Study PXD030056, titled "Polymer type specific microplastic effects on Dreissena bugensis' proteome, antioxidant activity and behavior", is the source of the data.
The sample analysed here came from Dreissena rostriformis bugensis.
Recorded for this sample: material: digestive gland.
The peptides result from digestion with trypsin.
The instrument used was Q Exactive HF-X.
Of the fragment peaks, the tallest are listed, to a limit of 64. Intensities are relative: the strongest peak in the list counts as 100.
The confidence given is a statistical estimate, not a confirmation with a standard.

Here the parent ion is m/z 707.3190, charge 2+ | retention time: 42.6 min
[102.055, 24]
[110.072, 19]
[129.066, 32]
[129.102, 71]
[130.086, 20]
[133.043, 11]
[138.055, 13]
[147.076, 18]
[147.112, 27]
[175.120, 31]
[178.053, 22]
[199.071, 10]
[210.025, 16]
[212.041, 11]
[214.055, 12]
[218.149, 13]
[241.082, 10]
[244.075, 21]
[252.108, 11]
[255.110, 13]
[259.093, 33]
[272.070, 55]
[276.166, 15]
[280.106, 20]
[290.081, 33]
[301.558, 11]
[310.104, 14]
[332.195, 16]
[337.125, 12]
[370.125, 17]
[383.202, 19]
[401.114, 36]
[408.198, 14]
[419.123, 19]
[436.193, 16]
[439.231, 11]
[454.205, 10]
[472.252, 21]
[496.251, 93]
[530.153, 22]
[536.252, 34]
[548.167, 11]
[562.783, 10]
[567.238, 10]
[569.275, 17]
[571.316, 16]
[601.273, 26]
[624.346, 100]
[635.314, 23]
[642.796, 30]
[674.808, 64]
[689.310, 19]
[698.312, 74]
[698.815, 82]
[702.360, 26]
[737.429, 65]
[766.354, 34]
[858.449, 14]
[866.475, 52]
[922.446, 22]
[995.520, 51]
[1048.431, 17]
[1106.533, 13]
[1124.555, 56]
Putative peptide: EC[+57.0215]EEEIKGYTR
ID confidence: near certain, 99%
Elemental formula: C58H92N16O23S; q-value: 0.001; Protein: Tropomyosin (DPMN_114642, A0A9D4QRY0); Measured neutral mass: 1412.623 Da; Order not fixed by the main ion series: none
Peak assignments: 102.055 [a1], 133.043 [immonium C(cam)], 175.120 [y1], 241.082 [int(EE-H2O)], 259.093 [int(EE)], 272.070 [b2-H2O], 276.166 [y2], 290.081 [b2], 401.114 [b3-H2O], 419.123 [b3], 439.231 [y3], 496.251 [y4], 530.153 [b4-H2O], 548.167 [b4], 562.783 [y9 2+], 624.346 [y5], 642.796 [y10 2+], 698.312 [p-H2O 2+], 698.815 [p-NH3 2+], 737.429 [y6], 866.475 [y7], 995.520 [y8], 1106.533 [y9-H2O], 1124.555 [y9]